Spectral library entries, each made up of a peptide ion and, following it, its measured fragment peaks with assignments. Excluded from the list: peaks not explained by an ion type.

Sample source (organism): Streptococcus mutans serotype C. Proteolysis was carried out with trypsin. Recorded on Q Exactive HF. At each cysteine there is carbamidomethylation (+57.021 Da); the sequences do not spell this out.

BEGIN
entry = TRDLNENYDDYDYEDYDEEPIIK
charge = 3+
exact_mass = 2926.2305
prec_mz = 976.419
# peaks
pk 211.1440 156 int(PI)
pk 245.0757 92 int(ED)
pk 251.1017 478 int(YD-CO)
pk 260.1961 302 y2+
pk 279.0966 297 int(YD)
pk 324.2258 117 int(PII)
pk 394.1241 127 int(YDD)
pk 408.1389 122 int(DYE)
pk 470.3332 1000 y4+
pk 599.3707 110 y5+
pk 600.3043 119 b5+
pk 728.4113 111 y6+
pk 729.3519 151 b6+
pk 1006.4858 448 y8+
pk 1121.5199 617 y9+
pk 1236.5096 568 b10+
pk 1250.5658 445 y10+
pk 1413.6302 144 y11+
pk 1514.5933 720 b12+
pk 1528.6526 101 y12+
END
Est. probability: 99%